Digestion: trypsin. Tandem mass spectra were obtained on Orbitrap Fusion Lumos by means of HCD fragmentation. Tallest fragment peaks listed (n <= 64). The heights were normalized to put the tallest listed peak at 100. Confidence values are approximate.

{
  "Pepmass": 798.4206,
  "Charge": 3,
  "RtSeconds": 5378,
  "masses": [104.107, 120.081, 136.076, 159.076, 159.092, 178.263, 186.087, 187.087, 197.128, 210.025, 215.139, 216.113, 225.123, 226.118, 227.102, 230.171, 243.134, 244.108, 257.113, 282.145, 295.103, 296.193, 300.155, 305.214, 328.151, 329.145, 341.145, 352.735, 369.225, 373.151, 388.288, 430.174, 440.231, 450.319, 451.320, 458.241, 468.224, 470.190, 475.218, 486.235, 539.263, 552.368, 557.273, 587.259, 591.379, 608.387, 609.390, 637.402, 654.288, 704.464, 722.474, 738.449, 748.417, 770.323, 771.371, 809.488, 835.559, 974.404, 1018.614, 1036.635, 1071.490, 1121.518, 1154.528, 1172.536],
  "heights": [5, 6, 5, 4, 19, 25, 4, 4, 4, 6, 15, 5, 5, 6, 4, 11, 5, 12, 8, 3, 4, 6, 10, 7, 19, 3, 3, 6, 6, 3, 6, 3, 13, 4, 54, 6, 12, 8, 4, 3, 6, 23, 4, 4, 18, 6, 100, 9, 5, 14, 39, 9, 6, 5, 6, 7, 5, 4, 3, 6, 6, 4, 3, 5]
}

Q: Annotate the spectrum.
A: 159.076 int(TG), 159.092 W immonium, 186.087 int(GQ), 215.139 a2, 216.113 int(GW-CO), 225.123 b2-H2O, 243.134 b2, 244.108 int(GW), 282.145 b3-H2O, 296.193 y3-H2O^2, 300.155 b3, 305.214 intact tag, 329.145 int(DVGG), 352.735 y4-H2O^2, 373.151 int(WAD), 430.174 int(GWAD), 451.320 y1, 458.241 a4, 468.224 b4-H2O, 486.235 b4, 539.263 b5-H2O, 552.368 y2, 557.273 b5, 591.379 y3-H2O, 609.390 y3, 654.288 b6-H2O, 704.464 y4-H2O, 722.474 y4, 771.371 b7, 835.559 y5, 1018.614 y8-H2O, 1036.635 y8, 1071.490 b10, 1154.528 b11-H2O, 1172.536 b11

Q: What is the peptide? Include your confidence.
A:
1) EIGWADVGGWTGQGGSILGTK(tmtpro) (0.99)